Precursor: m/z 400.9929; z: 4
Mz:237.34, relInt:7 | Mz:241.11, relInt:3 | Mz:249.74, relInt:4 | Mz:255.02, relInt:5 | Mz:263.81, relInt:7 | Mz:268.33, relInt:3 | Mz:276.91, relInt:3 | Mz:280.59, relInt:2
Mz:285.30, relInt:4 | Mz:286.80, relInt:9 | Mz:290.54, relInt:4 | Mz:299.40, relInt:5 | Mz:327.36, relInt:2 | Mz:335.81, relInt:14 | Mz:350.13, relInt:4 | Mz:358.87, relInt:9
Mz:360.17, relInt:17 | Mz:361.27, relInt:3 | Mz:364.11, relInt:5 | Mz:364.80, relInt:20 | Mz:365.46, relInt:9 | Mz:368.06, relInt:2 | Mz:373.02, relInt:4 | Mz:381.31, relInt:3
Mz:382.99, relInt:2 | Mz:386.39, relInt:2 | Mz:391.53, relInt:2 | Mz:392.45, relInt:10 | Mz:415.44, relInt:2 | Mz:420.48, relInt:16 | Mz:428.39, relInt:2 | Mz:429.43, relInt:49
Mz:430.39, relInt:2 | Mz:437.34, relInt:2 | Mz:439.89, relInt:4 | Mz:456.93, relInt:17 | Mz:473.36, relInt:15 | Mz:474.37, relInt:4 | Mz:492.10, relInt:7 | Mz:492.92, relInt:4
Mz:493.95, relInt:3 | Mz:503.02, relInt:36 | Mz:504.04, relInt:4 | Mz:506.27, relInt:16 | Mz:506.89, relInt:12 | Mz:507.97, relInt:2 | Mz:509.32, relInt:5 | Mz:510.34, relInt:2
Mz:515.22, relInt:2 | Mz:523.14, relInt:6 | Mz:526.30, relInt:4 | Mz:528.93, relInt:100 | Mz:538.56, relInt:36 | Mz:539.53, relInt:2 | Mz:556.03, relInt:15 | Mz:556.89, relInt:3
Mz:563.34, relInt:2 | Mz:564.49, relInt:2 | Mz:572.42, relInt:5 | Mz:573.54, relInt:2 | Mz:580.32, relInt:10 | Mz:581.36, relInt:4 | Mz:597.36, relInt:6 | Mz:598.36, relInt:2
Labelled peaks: 286.80 = y8+++ or y5++ | 335.81 = y9+++ | 360.17 = y3 | 361.27 = y3 isotope | 364.80 = y7++ | 420.48 = y8-H2O++ | 429.43 = y8++ | 456.93 = b8-H2O++ | 473.36 = y4 | 474.37 = y4 isotope | 503.02 = y9++ | 506.27 = b9-H2O++ | 526.30 = b4 | 538.56 = y10++ | 556.03 = b10-H2O++ | 572.42 = y5 | 573.54 = y5 isotope | 580.32 = b5-NH3 | 581.36 = b5-NH3 isotope | 597.36 = b5 | 598.36 = b5 isotope
Ranking:
1. QRLQAFEGVVIGKR 0.99
Formula: C71H121N23O19 | Calculated mass: 1599.9209 Da | Error: +13.5 ppm | Bond coverage: 7 of 13 | Measured neutral mass: 1599.942 Da | Residues the ladder does not order: Q1-Q4, G8-V9, G12-R14

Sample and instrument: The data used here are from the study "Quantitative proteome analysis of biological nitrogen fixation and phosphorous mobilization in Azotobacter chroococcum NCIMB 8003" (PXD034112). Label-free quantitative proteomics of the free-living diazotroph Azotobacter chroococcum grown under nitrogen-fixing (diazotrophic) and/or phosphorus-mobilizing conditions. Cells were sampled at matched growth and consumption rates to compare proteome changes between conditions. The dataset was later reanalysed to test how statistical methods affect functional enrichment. The sample: organism: Azotobacter chroococcum; strain: NCIMB 8003; material: cells. Proteins were cut into peptides with trypsin. Note that the data were acquired on Orbitrap Fusion with CID fragmentation. Expect fragment mass errors of up to 0.5 m/z.